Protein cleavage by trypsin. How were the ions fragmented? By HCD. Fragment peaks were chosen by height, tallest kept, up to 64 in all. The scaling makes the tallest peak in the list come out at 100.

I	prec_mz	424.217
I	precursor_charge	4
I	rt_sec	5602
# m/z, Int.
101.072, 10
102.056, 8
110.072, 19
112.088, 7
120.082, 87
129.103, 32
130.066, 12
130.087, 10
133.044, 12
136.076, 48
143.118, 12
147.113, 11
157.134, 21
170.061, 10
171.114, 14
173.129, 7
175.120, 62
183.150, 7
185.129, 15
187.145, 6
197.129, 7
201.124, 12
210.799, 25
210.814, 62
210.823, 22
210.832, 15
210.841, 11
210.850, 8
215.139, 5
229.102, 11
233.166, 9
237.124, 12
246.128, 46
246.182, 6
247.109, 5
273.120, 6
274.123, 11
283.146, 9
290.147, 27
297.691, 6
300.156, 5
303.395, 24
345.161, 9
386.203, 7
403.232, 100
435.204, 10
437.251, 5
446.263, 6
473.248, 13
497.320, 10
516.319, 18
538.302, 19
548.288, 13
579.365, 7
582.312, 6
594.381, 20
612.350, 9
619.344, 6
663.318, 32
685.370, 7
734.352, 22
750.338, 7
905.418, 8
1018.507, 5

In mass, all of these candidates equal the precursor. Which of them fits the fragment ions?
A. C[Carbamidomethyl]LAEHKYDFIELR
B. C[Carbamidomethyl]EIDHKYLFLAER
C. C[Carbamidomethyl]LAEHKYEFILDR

Which one? C, C[Carbamidomethyl]LAEHKYEFILDR.

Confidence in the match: 99%
Explained peaks:
- imm E, 102.056
- imm H, 110.072
- imm R-NH3, 112.088
- imm F, 120.082
- a1, 133.044
- imm Y, 136.076
- LA-CO internal, 157.134
- y1, 175.120
- LA internal, 185.129
- a2, 246.128
- y2-NH3, 273.120
- b2, 274.123
- y2, 290.147
- b3, 345.161
- y3-NH3, 386.203
- y3, 403.232
- y4, 516.319